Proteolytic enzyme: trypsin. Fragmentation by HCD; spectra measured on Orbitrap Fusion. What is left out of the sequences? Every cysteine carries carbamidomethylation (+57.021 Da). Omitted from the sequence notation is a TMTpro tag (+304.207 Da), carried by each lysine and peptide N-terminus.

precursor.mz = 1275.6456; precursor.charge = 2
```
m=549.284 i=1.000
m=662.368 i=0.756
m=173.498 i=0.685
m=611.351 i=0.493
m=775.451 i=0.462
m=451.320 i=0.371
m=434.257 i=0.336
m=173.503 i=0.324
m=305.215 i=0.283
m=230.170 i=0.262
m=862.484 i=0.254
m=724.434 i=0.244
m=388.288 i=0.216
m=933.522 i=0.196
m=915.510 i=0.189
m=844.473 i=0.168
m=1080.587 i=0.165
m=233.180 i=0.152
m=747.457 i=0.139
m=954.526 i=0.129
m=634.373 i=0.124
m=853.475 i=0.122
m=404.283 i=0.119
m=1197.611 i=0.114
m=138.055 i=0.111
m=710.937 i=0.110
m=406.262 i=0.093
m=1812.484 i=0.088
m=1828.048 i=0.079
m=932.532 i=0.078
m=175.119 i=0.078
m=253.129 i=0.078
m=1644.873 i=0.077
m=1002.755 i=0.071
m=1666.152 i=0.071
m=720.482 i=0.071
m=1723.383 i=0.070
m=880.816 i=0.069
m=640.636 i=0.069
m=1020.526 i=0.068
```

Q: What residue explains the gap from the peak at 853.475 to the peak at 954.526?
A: Spacing 101.051 -> threonine (T), residue mass 101.048.

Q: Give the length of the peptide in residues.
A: The peptide is 17 residues long.

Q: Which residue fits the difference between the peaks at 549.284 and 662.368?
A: The gap comes to 113.084. The residue that fits is leucine or isoleucine (L/I), residue mass 113.084.

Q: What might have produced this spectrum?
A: EDLISAFGTDDQTEICK (99%)

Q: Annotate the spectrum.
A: 305.215 cleaved tag, 406.262 a_1, 434.257 b_1, 451.320 y_1, 549.284 b_2, 611.351 y_2, 634.373 a_3, 662.368 b_3, 724.434 y_3, 747.457 a_4, 775.451 b_4, 844.473 b_5-18, 853.475 y_4, 862.484 b_5, 915.510 b_6-18, 933.522 b_6, 954.526 y_5, 1080.587 b_7, 1197.611 y_7

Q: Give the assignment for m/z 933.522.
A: The peak at m/z 933.522 is assigned to b_6, which represents the first 6 residues (EDLISA), charge 1+.

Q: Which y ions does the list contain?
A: y1, y2, y3, y4, y5 and y7.